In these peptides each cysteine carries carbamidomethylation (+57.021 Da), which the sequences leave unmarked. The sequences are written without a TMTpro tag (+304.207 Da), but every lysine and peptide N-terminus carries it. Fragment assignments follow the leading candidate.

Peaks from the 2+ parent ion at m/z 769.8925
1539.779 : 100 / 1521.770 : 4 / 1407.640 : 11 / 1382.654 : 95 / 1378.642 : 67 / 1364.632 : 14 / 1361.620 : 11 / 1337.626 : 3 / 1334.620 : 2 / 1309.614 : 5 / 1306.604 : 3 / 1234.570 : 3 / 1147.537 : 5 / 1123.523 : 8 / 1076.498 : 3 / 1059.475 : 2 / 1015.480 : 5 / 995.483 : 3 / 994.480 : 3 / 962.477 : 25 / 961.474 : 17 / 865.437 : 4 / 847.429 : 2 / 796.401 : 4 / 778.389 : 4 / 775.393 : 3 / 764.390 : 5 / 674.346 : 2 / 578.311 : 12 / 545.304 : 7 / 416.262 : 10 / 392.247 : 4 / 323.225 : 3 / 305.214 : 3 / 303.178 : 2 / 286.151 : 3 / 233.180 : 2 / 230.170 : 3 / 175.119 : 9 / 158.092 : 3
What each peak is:
y1 +R	175.12
y3 +GA	303.18
y4 +L	416.26
y5 +E	545.30
y6 +E	674.35
y7 +T	775.39
y8 +W	961.47
y9 +D	1076.50
y10 +A	1147.54
b1 +S	392.25
b3 +AD	578.31
b4 +W	764.39
b5 +T	865.44
b6 +E	994.48
b7 +E	1123.52
y1-17	158.09
y3-17	286.15
y9-17	1059.48
b5-18	847.43
whole tag	305.21
b6 M+1	995.48
Top candidate: SADWTEELGAR
Conf.: 99%
PTMs: only the fixed ones
Elemental formula: C60[13C]7H104N16[15N]2O23
Monoisotopic mass: 1537.7697 Da
Error: +0.5 ppm
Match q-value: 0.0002
Order not shown by the fragments: G9-A10

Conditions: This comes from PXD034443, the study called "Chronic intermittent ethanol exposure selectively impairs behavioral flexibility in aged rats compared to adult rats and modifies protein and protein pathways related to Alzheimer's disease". The sample is from Rattus norvegicus. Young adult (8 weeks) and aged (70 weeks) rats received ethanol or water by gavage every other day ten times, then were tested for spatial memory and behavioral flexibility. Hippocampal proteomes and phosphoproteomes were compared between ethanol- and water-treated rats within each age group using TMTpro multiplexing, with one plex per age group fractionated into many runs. The sample: material: hippocampus; time: aged (70 weeks old at start); tmt mix: ethanol gavage and water gavage rats; fraction: 14. Digestion of the proteins employed trypsin. The instrument in this experiment was Q Exactive HF.